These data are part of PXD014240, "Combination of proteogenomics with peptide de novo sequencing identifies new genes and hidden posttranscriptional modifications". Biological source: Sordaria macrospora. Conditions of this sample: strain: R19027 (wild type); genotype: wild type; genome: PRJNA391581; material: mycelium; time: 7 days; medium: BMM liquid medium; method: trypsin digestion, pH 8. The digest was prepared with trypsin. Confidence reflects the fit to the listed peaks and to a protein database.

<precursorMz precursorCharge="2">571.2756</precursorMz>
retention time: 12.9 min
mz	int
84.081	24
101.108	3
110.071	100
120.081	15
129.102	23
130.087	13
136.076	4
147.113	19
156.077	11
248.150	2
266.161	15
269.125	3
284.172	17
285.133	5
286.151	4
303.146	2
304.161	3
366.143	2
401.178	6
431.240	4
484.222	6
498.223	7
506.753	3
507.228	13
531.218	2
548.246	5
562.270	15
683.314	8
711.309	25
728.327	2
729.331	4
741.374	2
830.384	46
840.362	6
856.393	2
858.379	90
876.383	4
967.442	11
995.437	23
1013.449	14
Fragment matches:
  84.081 K-NH3 immonium
  101.108 K immonium
  110.071 H immonium
  120.081 F immonium
  129.102 y1-H2O
  130.087 y1-NH3
  136.076 Y immonium
  147.113 y1
  266.161 y2-H2O
  269.125 b2-NH3
  284.172 y2
  285.133 internal FH
  286.151 b2
  401.178 b3
  431.240 y3
  498.223 b7++
  506.753 y7++
  531.218 b4-NH3
  548.246 b4
  562.270 precursor-H2O++
  683.314 a5
  711.309 b5
  741.374 y5
  830.384 a6
  840.362 b6-H2O
  856.393 y6
  858.379 b6
  967.442 a7
  995.437 b7
Proposed peptides: {"ERDFYFHK": 0.99}
Modified residues: none; Chemical formula: C54H72N14O14; Precursor mass error: +1.2 ppm; Matched intensity: 89%; Bonds covered: 7 of 7; Source protein: EB1 C-terminal domain-containing protein (SMACR_06655, A0A8S8ZU95); Position in protein: 141-148; Neutral mass: 1140.537 Da